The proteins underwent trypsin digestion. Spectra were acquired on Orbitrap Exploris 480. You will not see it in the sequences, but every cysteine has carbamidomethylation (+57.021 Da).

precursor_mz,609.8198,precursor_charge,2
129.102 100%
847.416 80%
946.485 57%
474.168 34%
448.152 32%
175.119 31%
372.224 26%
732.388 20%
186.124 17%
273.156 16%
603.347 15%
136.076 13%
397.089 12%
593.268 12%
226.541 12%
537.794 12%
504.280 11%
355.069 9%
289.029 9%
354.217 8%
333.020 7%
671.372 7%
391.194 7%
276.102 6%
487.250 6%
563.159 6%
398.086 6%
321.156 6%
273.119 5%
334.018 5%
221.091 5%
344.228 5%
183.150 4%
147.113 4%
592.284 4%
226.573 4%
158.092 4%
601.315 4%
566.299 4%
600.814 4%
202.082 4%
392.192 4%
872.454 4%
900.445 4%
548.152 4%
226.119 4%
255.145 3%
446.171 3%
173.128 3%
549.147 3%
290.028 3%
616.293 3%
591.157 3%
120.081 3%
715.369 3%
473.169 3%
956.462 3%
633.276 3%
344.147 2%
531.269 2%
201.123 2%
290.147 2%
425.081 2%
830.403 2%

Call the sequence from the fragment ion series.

The precursor has m/z 609.8198 and charge 2+, which gives a neutral mass of 1217.625 Da.

The y ladder begins at 19.018 (water plus a proton) and is read from the C-terminus:
y1 175.119: +156.101 = R
y2 290.147: +115.028 = D
y3 391.194: +101.047 = T
y4 504.280: +113.086 = L/I
y5 603.347: +99.067 = V
y6 732.388: +129.041 = E
y7 847.416: +115.028 = D
y8 946.485: +99.069 = V
Subtracting the last y ion from MH+: 272.15 = a stretch of undetermined residues

From the N-terminus, the b series, with one proton (1.007) as its origin:
b 273.156: +272.149 = a stretch of undetermined residues
b 372.224: +99.068 = V
b 487.250: +115.026 = D
b 616.293: +129.043 = E
b 715.369: +99.076 = V

These singly charged ions give only part of the sequence: <272.149>VDEVLTDR. L is written for L/I.

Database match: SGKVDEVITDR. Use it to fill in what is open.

- SGK: calculated 272.148, observed 272.149
The peptide's calculated mass is 1217.625 Da.

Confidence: near certain
Peak labels: {"y1-NH3": 158.092, "y1": 175.119, "internal-GK": 186.124, "b3-H2O": 255.145, "y2-NH3": 273.119, "b3": 273.156, "y2": 290.147, "internal-VDE": 344.147, "a4": 344.228, "b4-H2O": 354.217, "b4": 372.224, "y3": 391.194, "b5": 487.250, "y4": 504.280, "y9 2+": 537.794, "y10 2+": 566.299, "parent-H2O 2+": 600.814, "parent-H2O 2+ isotope": 601.315, "y5": 603.347, "b6": 616.293, "b7": 715.369, "y6": 732.388, "y7": 847.416, "y8": 946.485}